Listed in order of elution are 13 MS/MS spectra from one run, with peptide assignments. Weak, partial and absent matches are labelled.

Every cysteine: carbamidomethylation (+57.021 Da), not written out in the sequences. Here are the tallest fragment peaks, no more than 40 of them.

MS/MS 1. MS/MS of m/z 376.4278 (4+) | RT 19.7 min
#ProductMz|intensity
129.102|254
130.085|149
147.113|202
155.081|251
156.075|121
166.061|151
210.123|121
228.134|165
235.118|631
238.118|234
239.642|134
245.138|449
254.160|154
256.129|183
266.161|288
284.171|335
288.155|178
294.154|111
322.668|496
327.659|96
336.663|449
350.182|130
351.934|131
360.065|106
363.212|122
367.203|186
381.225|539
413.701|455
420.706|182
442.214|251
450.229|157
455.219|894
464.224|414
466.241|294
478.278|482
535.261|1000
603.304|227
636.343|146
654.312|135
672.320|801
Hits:
#1 S[+79.9663]PRPDHPGTPPHK [0.99]
Elemental formula: C62H96N21O21P
Theoretical neutral mass: 1501.6827 Da
Matched intensity: 72%
Protein match: Wee1-like protein kinase (WEE1, P30291)
Protein's organism: Homo sapiens
Assigned peaks: 129.10 is y1-H2O | 130.09 is y1-NH3 | 147.11 is y1 | 155.08 is internal-PG | 235.12 is internal-HP | 238.12 is internal-PGT-H2O | 239.64 is y4²⁺ | 245.14 is y7³⁺ | 254.16 is internal-PR | 256.13 is internal-PGT | 266.16 is y2-H2O | 284.17 is y2 | 336.66 is b6-H3PO4²⁺ | 351.93 is parent-H3PO4⁴⁺ | 363.21 is y3-H2O | 367.20 is y7²⁺ | 381.23 is y3 | 413.70 is b8-H3PO4²⁺ | 464.22 is b9-H3PO4²⁺ | 466.24 is internal-PRPD | 478.28 is y4 | 535.26 is b5-H3PO4 | 603.30 is internal-PRPDH | 636.34 is y6 | 672.32 is b6-H3PO4

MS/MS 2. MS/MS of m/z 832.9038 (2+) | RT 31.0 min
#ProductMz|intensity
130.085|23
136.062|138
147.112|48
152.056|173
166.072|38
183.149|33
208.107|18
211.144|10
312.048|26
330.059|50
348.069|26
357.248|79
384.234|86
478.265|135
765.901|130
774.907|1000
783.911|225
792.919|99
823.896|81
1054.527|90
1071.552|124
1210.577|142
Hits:
#1 RINPPSSGGTSSS[+79.9663]PIK [0.80]
#2 RINPPSSGGTSS[+79.9663]SPIK [0.10]
Protein match: POU domain, class 2, transcription factor 1 (POU2F1, P14859)
Protein's organism: Homo sapiens
Assigned peaks (first sequence): 130.09 is y1-NH3 | 147.11 is y1 | 357.25 is y3 | 384.23 is b3 | 783.91 is parent-H3PO4²⁺ | 823.90 is parent-H2O²⁺ | 1054.53 is b11 | 1210.58 is b13-H3PO4

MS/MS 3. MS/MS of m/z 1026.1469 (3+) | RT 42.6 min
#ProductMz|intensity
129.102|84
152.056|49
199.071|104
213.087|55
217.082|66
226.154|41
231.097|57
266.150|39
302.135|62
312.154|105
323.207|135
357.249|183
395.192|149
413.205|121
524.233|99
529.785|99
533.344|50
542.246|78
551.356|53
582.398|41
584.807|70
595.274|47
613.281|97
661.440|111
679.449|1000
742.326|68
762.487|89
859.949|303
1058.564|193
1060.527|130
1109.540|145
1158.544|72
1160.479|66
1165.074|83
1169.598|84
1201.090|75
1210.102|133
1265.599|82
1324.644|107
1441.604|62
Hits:
#1 ESLTEAEVATEKEGEDGDQPTT[+79.9663]PPKPLK [0.90]
Elemental formula: C127H207N32O54P
Theoretical neutral mass: 3075.4173 Da
Matched intensity: 67%
Protein match: DNA ligase 1 (LIG1, P18858)
Protein's organism: Homo sapiens
Assigned peaks: 129.10 is y1-H2O | 199.07 is b2-H2O | 213.09 is internal-TE-H2O | 217.08 is b2 | 226.15 is internal-PK | 231.10 is internal-TE | 302.14 is internal-TEA | 312.15 is b3-H2O | 323.21 is internal-PPK | 357.25 is y3 | 413.21 is b4-H2O | 529.79 is y9²⁺ | 533.34 is internal-PPKPL | 542.25 is b5-H2O | 582.40 is y5 | 584.81 is y10-H2O²⁺ | 613.28 is b6-H2O | 679.45 is y6 | 742.33 is b7-H2O | 762.49 is y7-H3PO4 | 1058.56 is y9 | 1060.53 is y20-H3PO4²⁺ | 1169.60 is y10-NH3 | 1210.10 is y23-H3PO4²⁺

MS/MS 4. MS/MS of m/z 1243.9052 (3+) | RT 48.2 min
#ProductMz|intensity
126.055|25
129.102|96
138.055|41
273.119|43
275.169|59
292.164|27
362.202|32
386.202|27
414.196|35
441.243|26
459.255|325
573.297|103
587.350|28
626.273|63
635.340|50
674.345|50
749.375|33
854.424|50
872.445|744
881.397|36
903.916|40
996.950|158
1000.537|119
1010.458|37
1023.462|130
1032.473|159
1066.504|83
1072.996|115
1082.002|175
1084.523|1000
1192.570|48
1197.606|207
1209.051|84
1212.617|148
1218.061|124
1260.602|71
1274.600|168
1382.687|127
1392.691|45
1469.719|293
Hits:
#1 KYTLENKEEGSLS[+79.9663]DTEADAVSGQLPDPTTNPSAGK [0.60]
#2 KYTLENKEEGSLSDT[+79.9663]EADAVSGQLPDPTTNPSAGK [0.25]
#3 KYTLENKEEGS[+79.9663]LSDTEADAVSGQLPDPTTNPSAGK [0.10]
Protein match: Leucine-rich repeat-containing protein 47 (LRRC47, Q8N1G4)
Protein's organism: Homo sapiens
Assigned peaks (first sequence): 129.10 is y1-H2O | 273.12 is internal-SGQ | 275.17 is y3 | 292.16 is b2 | 362.20 is y4 | 386.20 is internal-SGQL | 414.20 is internal-PTTN | 441.24 is y5-H2O | 459.26 is y5 | 573.30 is y6 | 626.27 is internal-PDPTTN | 635.34 is b5 | 674.35 is y7 | 749.38 is b6 | 872.45 is y9 | 903.92 is b16-H3PO4²⁺ | 996.95 is b18-H3PO4²⁺ | 1032.47 is b19-H3PO4²⁺ | 1066.50 is y11-H2O | 1082.00 is b20-H3PO4²⁺ | 1084.52 is y11 | 1192.57 is b10 | 1197.61 is y12 | 1218.06 is b23-H3PO4²⁺ | 1274.60 is b24-H3PO4²⁺ | 1382.69 is y14 | 1392.69 is b12 | 1469.72 is y15

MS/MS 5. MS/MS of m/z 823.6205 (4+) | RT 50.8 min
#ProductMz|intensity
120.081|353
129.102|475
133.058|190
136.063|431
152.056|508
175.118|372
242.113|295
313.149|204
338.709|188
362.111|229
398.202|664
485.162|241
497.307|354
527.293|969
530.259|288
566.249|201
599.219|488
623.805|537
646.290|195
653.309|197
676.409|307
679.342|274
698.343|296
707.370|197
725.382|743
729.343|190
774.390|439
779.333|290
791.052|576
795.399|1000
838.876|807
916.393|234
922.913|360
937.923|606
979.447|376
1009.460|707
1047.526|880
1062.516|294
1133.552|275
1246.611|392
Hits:
#1 VAESAAAAPQGGPELPPS[+79.9663]PAS[+79.9663]PPEQPPAPEER [0.55]
Assigned peaks: 175.12 is y1 | 362.11 is internal-PPS[+79.9663] | 398.20 is y7²⁺ | 530.26 is y4 | 623.81 is y11²⁺ | 698.34 is y6 | 795.40 is y7 | 922.91 is y17-H3PO4²⁺ | 979.45 is y18-H3PO4²⁺ | 1246.61 is y11

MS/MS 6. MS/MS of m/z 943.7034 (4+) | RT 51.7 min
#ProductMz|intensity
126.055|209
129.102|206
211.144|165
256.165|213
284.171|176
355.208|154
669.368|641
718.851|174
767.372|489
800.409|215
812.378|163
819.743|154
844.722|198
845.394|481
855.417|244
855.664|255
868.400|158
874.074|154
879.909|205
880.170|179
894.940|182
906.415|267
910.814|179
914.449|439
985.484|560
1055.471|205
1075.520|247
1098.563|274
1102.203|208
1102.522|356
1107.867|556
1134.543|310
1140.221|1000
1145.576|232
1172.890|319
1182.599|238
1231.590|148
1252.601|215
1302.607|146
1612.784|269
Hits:
#1 AAIPPPVYEEQDRPRS[+79.9663]PTGPSNSFLANMGGTVAHK [0.75]
#2 AAIPPPVYEEQDRPRSPTGPS[+79.9663]NSFLANMGGTVAHK [0.05]
Assigned peaks (first sequence): 129.10 is y1-H2O | 256.17 is b3 | 284.17 is y2 | 355.21 is y3 | 669.37 is y7 | 767.37 is y15²⁺ | 800.41 is y8 | 879.91 is y32⁴⁺ | 894.94 is y18²⁺ | 914.45 is y9 | 985.48 is y10 | 1098.56 is y11 | 1172.89 is y32³⁺ | 1182.60 is y23-H3PO4²⁺ | 1231.59 is y23²⁺ | 1612.78 is y16-H2O

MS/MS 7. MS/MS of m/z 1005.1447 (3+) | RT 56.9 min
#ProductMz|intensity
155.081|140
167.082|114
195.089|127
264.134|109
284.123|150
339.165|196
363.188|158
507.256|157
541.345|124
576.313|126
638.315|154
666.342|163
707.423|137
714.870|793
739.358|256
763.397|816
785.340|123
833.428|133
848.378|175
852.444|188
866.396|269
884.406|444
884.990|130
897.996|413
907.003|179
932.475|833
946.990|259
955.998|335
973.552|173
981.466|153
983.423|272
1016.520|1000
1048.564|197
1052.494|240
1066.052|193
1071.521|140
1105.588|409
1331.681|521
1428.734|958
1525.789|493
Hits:
#1 GPEGGSTAQVPAPTAS[+79.9663]PPPEGPVLTFQSEK [0.85]
#2 GPEGGSTAQVPAPT[+79.9663]ASPPPEGPVLTFQSEK [0.10]
Elemental formula: C129H202N33O48P
Theoretical neutral mass: 3012.4118 Da
Matched intensity: 74%
Protein match: Menin (MEN1, O00255)
Protein's organism: Homo sapiens
Assigned peaks (first sequence): 155.08 is b2 | 284.12 is b3 | 363.19 is y3 | 638.32 is y5 | 666.34 is y12²⁺ | 714.87 is y13²⁺ | 739.36 is y6 | 763.40 is y14²⁺ | 785.34 is b9 | 833.43 is y16-H3PO4²⁺ | 852.44 is y7 | 866.40 is b10-H2O | 884.41 is b10 | 932.48 is y18-H3PO4²⁺ | 981.47 is b11 | 1016.52 is y20-H3PO4²⁺ | 1048.56 is y9 | 1052.49 is b12 | 1066.05 is y21-H3PO4²⁺ | 1105.59 is y10 | 1331.68 is y12 | 1428.73 is y13 | 1525.79 is y14

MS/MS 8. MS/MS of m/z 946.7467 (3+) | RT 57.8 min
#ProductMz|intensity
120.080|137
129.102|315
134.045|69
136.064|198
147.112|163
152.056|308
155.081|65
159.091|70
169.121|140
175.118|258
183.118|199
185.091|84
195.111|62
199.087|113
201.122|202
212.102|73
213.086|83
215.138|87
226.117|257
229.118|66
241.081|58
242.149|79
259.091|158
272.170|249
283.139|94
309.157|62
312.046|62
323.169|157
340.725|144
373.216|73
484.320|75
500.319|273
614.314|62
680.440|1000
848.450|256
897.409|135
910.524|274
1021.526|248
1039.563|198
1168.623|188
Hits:
#1 NPWSDDESKSES[+79.9663]DLEETEPVVIPR [0.25]
#2 NPWS[+79.9663]DDESKSESDLEETEPVVIPR [0.25]
#3 NPWSDDESKS[+79.9663]ESDLEETEPVVIPR [0.20]
#4 NPWSDDES[+79.9663]KSESDLEETEPVVIPR [0.20]
Protein match: DNA topoisomerase 2-beta (TOP2B, Q02880)
Protein's organism: Homo sapiens
Assigned peaks (first sequence): 159.09 is immonium W | 175.12 is y1 | 212.10 is b2 | 272.17 is y2 | 340.73 is y6²⁺ | 484.32 is y4 | 680.44 is y6 | 910.52 is y8 | 1039.56 is y9 | 1168.62 is y10

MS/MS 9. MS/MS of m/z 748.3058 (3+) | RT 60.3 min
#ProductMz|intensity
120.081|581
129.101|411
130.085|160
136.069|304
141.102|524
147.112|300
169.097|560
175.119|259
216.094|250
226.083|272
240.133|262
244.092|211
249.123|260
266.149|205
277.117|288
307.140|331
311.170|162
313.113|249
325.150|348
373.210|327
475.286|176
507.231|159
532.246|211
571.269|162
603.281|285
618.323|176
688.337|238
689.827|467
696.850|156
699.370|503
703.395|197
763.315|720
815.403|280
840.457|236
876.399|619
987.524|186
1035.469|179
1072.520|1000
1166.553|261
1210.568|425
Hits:
#1 NES[+79.9663]SSS[+79.9663]VQNYFHLDSLQK [0.25]
#2 NES[+79.9663]SS[+79.9663]SVQNYFHLDSLQK [0.20]
#3 NES[+79.9663]S[+79.9663]SSVQNYFHLDSLQK [0.15]
#4 NESSS[+79.9663]S[+79.9663]VQNYFHLDSLQK [0.10]
Assigned peaks (first sequence): 120.08 is immonium F | 129.10 is y1-H2O | 130.09 is y1-NH3 | 147.11 is y1 | 216.09 is a2 | 226.08 is b2-H2O | 244.09 is b2 | 313.11 is b3-H3PO4 | 475.29 is y4 | 688.34 is y11-NH3²⁺ | 696.85 is y11²⁺ | 703.40 is y6 | 840.46 is y7 | 987.52 is y8

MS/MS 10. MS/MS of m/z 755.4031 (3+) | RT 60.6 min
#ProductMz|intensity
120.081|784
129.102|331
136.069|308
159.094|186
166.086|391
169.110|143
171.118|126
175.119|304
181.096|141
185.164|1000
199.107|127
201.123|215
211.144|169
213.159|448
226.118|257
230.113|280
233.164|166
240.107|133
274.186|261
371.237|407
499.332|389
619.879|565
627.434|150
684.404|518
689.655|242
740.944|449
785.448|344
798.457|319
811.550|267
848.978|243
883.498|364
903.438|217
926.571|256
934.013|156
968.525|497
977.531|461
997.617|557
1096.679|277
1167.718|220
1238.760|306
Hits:
#1 VLSTS[+79.9663]TDLEAAVADALKKPVR [0.90]
#2 VLST[+79.9663]STDLEAAVADALKKPVR [0.05]
Elemental formula: C95H167N26O35P
Theoretical neutral mass: 2263.1825 Da
Matched intensity: 63%
Protein match: CLIP-associating protein 1 (CLASP1, Q7Z460)
Protein's organism: Homo sapiens
Assigned peaks (first sequence): 175.12 is y1 | 185.16 is a2 | 201.12 is internal-LS | 213.16 is b2 | 274.19 is y2 | 371.24 is y3 | 499.33 is y4 | 619.88 is y12²⁺ | 627.43 is y5 | 684.40 is y13²⁺ | 740.94 is y14²⁺ | 798.46 is y15²⁺ | 811.55 is y7 | 848.98 is y16²⁺ | 883.50 is y17-H3PO4²⁺ | 926.57 is y8 | 934.01 is y18-H3PO4²⁺ | 977.53 is y19-H3PO4²⁺ | 997.62 is y9 | 1096.68 is y10 | 1167.72 is y11 | 1238.76 is y12

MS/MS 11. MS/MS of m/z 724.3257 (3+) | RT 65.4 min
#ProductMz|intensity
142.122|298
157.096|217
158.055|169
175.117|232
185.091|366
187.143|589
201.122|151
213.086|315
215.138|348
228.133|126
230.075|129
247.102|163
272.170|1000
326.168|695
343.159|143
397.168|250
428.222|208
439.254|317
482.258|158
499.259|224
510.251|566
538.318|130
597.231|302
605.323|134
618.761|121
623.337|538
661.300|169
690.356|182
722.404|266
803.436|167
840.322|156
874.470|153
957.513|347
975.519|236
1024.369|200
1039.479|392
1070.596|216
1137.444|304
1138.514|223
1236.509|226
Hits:
#1 LTPSPDIIVLS[+79.9663]DNEASS[+79.9663]PR [0.90]
#2 LTPSPDIIVLS[+79.9663]DNEAS[+79.9663]SPR [0.05]
Elemental formula: C86H145N23O38P2
Theoretical neutral mass: 2169.9596 Da
Matched intensity: 58%
Protein match: Transcriptional repressor p66-beta (GATAD2B, Q8WXI9)
Protein's organism: Homo sapiens
Assigned peaks (first sequence): 175.12 is y1 | 187.14 is a2 | 215.14 is b2 | 272.17 is y2 | 326.17 is internal-PDI | 397.17 is internal-PSPD | 428.22 is y4-H3PO4 | 439.25 is internal-PDII | 499.26 is y5-H3PO4 | 510.25 is internal-PSPDI | 538.32 is internal-PDIIV | 597.23 is y5 | 618.76 is y11-H3PO4²⁺ | 623.34 is internal-PSPDII | 840.32 is y7 | 1024.37 is y9-H3PO4 | 1137.44 is y10-H3PO4 | 1236.51 is y11-H3PO4

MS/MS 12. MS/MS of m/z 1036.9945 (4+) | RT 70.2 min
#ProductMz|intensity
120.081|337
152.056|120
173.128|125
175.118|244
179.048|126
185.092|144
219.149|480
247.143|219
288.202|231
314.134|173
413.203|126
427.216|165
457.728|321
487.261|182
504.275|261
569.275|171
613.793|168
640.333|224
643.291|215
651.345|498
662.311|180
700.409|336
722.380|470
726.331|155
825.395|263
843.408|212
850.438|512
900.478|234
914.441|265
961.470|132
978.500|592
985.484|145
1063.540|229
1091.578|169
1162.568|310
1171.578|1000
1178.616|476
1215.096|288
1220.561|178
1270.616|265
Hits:
#1 VFPSEITDTVAASTAQSPGMNLSHSAS[+79.9663]SLSLQQAFSELR [0.25]
#2 VFPSEITDTVAASTAQSPGMNLSHS[+79.9663]ASSLSLQQAFSELR [0.25]
#3 VFPSEITDTVAASTAQSPGMNLS[+79.9663]HSASSLSLQQAFSELR [0.20]
#4 VFPSEITDTVAASTAQSPGMNLSHSASS[+79.9663]LSLQQAFSELR [0.15]
Protein match: Serine/threonine-protein kinase WNK1 (WNK1, Q9H4A3)
Protein's organism: Homo sapiens
Assigned peaks (first sequence): 120.08 is immonium F | 175.12 is y1 | 185.09 is internal-PS | 219.15 is a2 | 247.14 is b2 | 288.20 is y2 | 314.13 is internal-PSE | 427.22 is internal-PSEI | 504.28 is y4 | 643.29 is internal-PSEITD | 651.35 is y5 | 722.38 is y6 | 850.44 is y7 | 961.47 is y8-NH3 | 978.50 is y8 | 1091.58 is y9 | 1171.58 is y22-H3PO4²⁺ | 1178.62 is y10 | 1215.10 is y23-H3PO4²⁺ | 1220.56 is y22²⁺

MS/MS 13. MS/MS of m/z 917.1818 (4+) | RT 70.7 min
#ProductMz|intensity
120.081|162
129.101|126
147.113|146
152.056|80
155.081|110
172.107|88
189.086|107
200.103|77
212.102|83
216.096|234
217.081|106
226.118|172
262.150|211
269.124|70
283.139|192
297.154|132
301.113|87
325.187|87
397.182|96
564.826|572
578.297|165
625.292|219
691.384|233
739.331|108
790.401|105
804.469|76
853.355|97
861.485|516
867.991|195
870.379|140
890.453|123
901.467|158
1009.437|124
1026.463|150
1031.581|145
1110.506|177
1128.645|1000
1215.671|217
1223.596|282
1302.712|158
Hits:
#1 SGSS[+79.9663]PNLNMGVGGPGQVMASQAQQSSPGLGLINSMVK [0.60]
#2 S[+79.9663]GSSPNLNMGVGGPGQVMASQAQQSSPGLGLINSMVK [0.15]
#3 SGS[+79.9663]SPNLNMGVGGPGQVMASQAQQSSPGLGLINSMVK [0.10]
Protein match: Histone acetyltransferase p300 (EP300, Q09472)
Protein's organism: Homo sapiens
Assigned peaks (first sequence): 129.10 is y1-H2O | 147.11 is y1 | 155.08 is internal-GP | 172.11 is internal-QA-CO | 200.10 is internal-QA | 212.10 is internal-PN | 216.10 is internal-SQ | 269.12 is internal-GGPG | 283.14 is internal-PGQ | 301.11 is b4-H3PO4 | 325.19 is internal-PNL | 564.83 is y11²⁺ | 578.30 is y5 | 625.29 is b7-H3PO4 | 691.38 is y6 | 739.33 is b8-H3PO4 | 804.47 is y7 | 861.49 is y8 | 870.38 is b9-H3PO4 | 1026.46 is b11-H3PO4 | 1031.58 is y10 | 1128.65 is y11 | 1215.67 is y12 | 1302.71 is y13

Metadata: Material from Homo sapiens was analysed. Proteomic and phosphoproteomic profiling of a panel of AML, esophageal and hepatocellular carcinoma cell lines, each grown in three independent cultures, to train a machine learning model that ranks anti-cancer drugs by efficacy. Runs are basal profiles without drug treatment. Sample conditions: material: cancer cell line. Digestion of the proteins employed trypsin. The instrument used was Q Exactive Plus.